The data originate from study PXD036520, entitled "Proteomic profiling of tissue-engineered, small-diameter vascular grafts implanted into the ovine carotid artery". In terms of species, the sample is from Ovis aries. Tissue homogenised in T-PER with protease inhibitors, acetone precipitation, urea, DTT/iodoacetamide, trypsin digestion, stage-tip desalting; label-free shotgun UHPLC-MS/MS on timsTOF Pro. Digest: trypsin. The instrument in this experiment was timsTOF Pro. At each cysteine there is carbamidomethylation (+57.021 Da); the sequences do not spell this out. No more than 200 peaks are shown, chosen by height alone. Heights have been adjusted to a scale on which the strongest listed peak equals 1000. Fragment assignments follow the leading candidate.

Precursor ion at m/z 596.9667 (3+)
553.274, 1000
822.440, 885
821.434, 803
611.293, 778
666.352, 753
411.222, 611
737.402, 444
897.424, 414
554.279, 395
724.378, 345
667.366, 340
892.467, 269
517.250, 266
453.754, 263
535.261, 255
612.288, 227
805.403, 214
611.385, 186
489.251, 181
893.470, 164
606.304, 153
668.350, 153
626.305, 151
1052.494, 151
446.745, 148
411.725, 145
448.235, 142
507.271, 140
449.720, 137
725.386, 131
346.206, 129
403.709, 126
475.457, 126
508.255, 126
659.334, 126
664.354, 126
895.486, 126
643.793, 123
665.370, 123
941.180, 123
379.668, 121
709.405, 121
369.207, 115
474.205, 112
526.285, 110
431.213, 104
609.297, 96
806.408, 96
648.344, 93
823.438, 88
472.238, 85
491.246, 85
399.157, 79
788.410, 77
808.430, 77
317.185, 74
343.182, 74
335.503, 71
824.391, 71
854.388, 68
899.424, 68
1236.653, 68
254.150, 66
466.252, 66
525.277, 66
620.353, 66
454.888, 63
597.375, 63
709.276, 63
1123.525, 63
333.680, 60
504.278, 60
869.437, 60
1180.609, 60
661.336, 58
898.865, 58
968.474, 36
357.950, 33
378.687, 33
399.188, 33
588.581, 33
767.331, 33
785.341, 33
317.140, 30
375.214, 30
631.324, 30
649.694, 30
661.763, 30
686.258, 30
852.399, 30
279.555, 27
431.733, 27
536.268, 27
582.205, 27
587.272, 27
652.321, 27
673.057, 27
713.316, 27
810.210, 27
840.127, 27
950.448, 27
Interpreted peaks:
ion	m/z
b7^2+	333.680
b8^2+	369.207
y6^2+	411.222
y6^2+ M+1	411.725
y3-17	431.213
y7^2+	446.745
y3	448.235
a6	525.277
b6-18	535.261
b6-18 M+1	536.268
b6	553.274
b6 M+1	554.279
y4	611.293
b7-18	648.344
b7	666.352
a8	709.405
y5	724.378
y5 M+1	725.386
b8	737.402
y6	821.434
a9	869.437
y7	892.467
y7 M+1	893.470
b9	897.424
b10-18	950.448
b10	968.474
y8	1052.494
y9	1123.525
Interpretation: AHGSSILACAPLYSWR [99%]
Modified residues: only the fixed ones; Bonds covered: 8 of 15; Neutral mass: 1787.878 Da